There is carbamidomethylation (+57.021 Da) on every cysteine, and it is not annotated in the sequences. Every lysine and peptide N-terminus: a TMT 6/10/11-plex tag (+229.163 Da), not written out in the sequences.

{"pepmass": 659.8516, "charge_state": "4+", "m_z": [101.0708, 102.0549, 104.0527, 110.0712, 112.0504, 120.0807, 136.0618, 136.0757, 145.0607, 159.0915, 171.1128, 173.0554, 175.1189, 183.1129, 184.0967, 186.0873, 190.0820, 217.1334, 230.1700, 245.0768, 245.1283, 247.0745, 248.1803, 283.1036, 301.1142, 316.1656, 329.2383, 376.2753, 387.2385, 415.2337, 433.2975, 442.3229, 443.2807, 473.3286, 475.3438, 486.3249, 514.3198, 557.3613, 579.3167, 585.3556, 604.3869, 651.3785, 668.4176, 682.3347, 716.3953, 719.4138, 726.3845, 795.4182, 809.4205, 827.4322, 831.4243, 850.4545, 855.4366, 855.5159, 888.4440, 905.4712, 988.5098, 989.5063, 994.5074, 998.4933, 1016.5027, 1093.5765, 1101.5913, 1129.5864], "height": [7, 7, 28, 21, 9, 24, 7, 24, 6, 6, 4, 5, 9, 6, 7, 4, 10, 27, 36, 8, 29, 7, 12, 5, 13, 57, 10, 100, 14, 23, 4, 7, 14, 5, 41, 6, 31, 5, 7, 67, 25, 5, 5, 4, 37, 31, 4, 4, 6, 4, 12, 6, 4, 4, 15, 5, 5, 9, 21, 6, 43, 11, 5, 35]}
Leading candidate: VNAAMN[Deamidated]GQLPFAVVGSMDEVK (prob. 0.99)
Mods: deamidation on N6
Molecular formula: C110[13C]8H192N26[15N]2O35S2
Matched intensity: 80%
Backbone bonds with an ion: 16 of 20
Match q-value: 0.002
Organism: Homo sapiens
Neutral mass: 2635.377 Da
Peak identities: y_1 at 376.2753, y_2 at 475.3438, y_3 at 604.3869, y_4 at 719.4138, y_5 at 850.4545, y_7 at 994.5074, y_8 at 1093.5765, b_1 at 329.2383, b_2 at 443.2807, b_3 at 514.3198, b_4 at 585.3556, b_5 at 716.3953, b_6 at 831.4243, b_7 at 888.4440, b_8 at 1016.5027, b_9 at 1129.5864, b_8-H2O at 998.4933, a_3 at 486.3249, a_4 at 557.3613, a_8 at 988.5098, a_9 at 1101.5913, int. GS at 145.0607, int. AV at 171.1128, int. N[Deamidated]G at 173.0554, int. NA at 186.0873, int. PF-CO at 217.1334, int. DE at 245.0768, int. PF at 245.1283, int. MN[Deamidated] at 247.0745, int. N[Deamidated]GQ at 301.1142, int. PFA at 316.1656, int. PFAV at 415.2337, imm Q at 101.0708, imm E at 102.0549, imm M at 104.0527, imm F at 120.0807, cleaved tag at 230.1700

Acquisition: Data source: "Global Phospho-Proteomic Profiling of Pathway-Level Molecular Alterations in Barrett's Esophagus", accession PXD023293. The biological source of the sample is Homo sapiens. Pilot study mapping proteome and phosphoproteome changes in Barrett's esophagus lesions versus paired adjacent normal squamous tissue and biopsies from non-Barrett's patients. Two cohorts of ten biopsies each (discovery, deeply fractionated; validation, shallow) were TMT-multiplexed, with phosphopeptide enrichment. Sample details: material: esophageal biopsy; multiplexed: Barrett's esophagus, paired adjacent normal and non-Barrett's control biopsies. Enzyme: trypsin. Instrument = Q Exactive HF-X. Processing: isotope clusters collapsed and converted to charge 1; other peaks left as measured.